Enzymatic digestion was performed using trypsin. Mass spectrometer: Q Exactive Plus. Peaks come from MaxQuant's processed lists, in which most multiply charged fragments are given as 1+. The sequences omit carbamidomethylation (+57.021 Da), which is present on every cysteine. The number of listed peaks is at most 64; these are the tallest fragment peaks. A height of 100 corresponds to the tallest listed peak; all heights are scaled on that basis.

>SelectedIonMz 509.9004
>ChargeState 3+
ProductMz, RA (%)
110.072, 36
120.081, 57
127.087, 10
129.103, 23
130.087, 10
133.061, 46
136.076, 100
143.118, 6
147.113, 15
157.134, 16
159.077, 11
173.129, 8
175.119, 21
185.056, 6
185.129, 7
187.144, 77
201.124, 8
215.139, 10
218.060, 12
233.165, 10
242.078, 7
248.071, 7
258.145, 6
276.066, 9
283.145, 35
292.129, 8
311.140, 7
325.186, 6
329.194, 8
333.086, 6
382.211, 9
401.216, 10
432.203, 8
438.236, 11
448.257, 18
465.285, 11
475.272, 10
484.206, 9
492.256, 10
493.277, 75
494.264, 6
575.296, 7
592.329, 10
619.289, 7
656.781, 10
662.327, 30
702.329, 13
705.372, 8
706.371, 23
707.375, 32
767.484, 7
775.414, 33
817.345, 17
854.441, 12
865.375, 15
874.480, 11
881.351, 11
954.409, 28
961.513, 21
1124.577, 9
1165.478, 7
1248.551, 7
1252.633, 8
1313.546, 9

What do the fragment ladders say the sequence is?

Precursor m/z 509.9004, charge 3+, neutral mass 1526.679 Da.

Stepping through the y ions from the C-terminus, beginning from water plus a proton (19.018):
y1 147.113: +128.095 = K
y3 438.236: +291.123 = a gap consistent with Q + Y
y4 575.296: +137.060 = H
y5 662.327: +87.031 = S
y6 775.414: +113.087 = L/I
y7 874.480: +99.066 = V
y8 961.513: +87.033 = S
y9 1124.577: +163.064 = Y
y? 1252.633: +128.056 = a gap consistent with Q, or A + G
Subtract the last y ion from the whole peptide (MH+): 275.05 = a gap consistent with C(+57.02) + D

Stepping through the b ions from the N-terminus, beginning from a proton (1.007):
b2 276.066: +275.059 = a gap consistent with C(+57.02) + D
b3 333.086: +57.020 = G

Joining the ladders at b 333.086 and y 1124.577: 71.03 = A

Together the steps give [gap 275.059]GAYSVLSH[gap 291.123]K, with each open stretch written as its mass. L = Leu or Ile.

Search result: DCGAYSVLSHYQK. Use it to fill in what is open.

The gap of 275.059 is DC(cam), calculated 275.058.
The gap of 291.123 is YQ, calculated 291.122.
The peptide's calculated mass is 1526.682 Da.

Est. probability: 99%
Annotation:
147.113,y1
438.236,y3
575.296,y4
662.327,y5
775.414,y6
874.480,y7
961.513,y8
1124.577,y9
1252.633,y11
276.066,b2
333.086,b3
129.103,y1-H2O
130.087,y1-NH3
258.145,y2-NH3
248.071,a2
292.129,internal GAY
110.072,immonium H
136.076,immonium Y